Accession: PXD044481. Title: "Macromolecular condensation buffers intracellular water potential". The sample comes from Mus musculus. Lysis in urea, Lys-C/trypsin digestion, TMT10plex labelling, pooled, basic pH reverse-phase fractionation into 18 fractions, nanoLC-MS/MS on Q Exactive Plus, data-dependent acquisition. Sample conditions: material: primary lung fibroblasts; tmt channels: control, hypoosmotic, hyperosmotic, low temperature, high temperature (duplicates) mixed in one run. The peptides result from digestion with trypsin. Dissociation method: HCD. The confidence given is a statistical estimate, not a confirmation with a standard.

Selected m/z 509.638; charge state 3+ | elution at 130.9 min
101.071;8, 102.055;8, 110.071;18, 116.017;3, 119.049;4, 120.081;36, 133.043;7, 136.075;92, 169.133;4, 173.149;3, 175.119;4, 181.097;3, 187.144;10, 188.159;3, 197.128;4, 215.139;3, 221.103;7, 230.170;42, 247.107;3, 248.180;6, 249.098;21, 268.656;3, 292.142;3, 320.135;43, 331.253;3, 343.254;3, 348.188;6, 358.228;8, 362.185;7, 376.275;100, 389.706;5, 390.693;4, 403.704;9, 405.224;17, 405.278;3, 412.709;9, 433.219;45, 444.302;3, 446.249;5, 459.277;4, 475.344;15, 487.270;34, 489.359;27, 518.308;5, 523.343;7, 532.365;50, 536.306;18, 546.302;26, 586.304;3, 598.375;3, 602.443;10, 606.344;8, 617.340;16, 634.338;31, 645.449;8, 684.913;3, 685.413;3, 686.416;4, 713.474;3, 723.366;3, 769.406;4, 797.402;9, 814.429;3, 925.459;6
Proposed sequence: (+229.16)-QEFYQLLK(+229.16)
Probability: 99%
Theoretical neutral mass: 1525.8910 Da
Cleavages seen: 7 of 7
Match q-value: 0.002
Organism: Mus musculus
Order taken from the database: none
Explained peaks: Imm-Q (101.071), Imm-E (102.055), Imm-F (120.081), Imm-Y (136.075), whole tag (230.170), b1 (358.228), y1 (376.275), a2 (459.277), b2 (487.270), y2 (489.359), y3 (602.443), a3 (606.344), b3 (634.338), y4-NH3 (713.474), a4 (769.406), b4 (797.402), b5 (925.459)